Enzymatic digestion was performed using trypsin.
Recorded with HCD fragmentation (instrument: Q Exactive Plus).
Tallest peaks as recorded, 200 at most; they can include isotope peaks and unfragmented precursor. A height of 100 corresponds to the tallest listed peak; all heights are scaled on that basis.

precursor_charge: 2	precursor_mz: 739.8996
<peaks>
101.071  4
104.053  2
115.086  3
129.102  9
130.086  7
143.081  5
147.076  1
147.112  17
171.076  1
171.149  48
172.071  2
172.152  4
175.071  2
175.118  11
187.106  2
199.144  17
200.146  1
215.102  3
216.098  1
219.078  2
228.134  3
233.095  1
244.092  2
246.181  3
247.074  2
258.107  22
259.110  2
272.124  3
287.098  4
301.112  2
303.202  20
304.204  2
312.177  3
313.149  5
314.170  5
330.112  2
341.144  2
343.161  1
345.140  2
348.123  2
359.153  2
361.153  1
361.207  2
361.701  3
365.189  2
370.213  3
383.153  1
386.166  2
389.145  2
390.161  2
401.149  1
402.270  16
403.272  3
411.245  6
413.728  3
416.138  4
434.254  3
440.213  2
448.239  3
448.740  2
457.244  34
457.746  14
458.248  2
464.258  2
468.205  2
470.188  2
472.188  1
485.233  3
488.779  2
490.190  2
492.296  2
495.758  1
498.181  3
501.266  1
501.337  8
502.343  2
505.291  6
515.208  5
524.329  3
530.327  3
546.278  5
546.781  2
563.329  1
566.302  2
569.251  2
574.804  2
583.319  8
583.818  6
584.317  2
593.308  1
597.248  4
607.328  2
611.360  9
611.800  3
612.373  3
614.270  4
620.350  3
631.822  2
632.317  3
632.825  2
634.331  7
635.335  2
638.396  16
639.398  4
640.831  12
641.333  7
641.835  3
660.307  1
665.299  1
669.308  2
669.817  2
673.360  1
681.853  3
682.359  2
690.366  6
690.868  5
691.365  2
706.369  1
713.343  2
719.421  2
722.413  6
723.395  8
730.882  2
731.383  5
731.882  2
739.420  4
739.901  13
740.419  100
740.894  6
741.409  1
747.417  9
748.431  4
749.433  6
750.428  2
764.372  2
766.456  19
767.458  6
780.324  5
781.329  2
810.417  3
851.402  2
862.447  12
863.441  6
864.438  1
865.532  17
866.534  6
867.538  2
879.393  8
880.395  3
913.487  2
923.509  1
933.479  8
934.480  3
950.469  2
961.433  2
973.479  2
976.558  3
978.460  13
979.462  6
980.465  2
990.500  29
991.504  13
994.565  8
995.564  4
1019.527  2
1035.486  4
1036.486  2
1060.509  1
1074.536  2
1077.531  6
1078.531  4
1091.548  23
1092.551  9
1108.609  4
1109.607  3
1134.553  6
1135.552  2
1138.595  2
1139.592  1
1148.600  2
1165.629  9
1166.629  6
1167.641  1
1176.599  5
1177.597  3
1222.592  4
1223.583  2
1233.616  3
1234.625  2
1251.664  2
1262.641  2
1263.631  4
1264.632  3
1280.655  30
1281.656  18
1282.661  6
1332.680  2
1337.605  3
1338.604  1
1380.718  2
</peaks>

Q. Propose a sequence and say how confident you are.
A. {"VVDGNEVQHVVGVK": "99%"}

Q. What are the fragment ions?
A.
imm. Q 101.07
y1-H2O 129.10
y1-NH3 130.09
y1 147.11
a2 171.15
internal-GN 172.07
a2 13C 172.15
internal-VD-CO 187.11
b2 199.14
b2 13C 200.15
internal-VD 215.10
internal-NE-CO 216.10
internal-VQ 228.13
internal-NE 244.09
y2 246.18
internal-VDG 272.12
internal-DGN 287.10
internal-GNE 301.11
y3 303.20
y3 13C 304.20
b3 314.17
internal-NEV 343.16
internal-VQH 365.19
internal-VDGN 386.17
y4 402.27
y4 13C 403.27
internal-DGNE 416.14
internal-VQHV 464.26
b5-NH3 468.21
b5 485.23
y9-H2O++ 488.78
y5 501.34
y5 13C 502.34
y11-NH3++ 574.80
y11++ 583.32
y11++ 13C 583.82
y11++ 13C2 584.32
b6-NH3 597.25
b6 614.27
y12-H2O++ 631.82
y12-NH3++ 632.32
y12-NH3++ 13C 632.83
y6 638.40
y6 13C 639.40
y12++ 640.83
y12++ 13C 641.33
y12++ 13C2 641.84
y13-NH3++ 681.85
y13-NH3++ 13C 682.36
y13++ 690.37
y13++ 13C 690.87
y13++ 13C2 691.37
b7 713.34
parent-NH3++ 731.38
parent-NH3++ 13C 731.88
parent++ 739.90
y7-NH3 749.43
y7 766.46
y7 13C 767.46
a9 950.47
b9-NH3 961.43
y9-H2O 976.56
b9 978.46
b9 13C 979.46
b9 13C2 980.47
y9 994.57
y9 13C 995.56
b10-NH3 1060.51
b10 1077.53
b10 13C 1078.53
y10 1108.61
y10 13C 1109.61
y11-NH3 1148.60
y11 1165.63
y11 13C 1166.63
y11 13C2 1167.64
b11 1176.60
b11 13C 1177.60
b12 1233.62
b12 13C 1234.63
y12-H2O 1262.64
y12-NH3 1263.63
y12-NH3 13C 1264.63
y12 1280.66
y12 13C 1281.66
y12 13C2 1282.66
b13 1332.68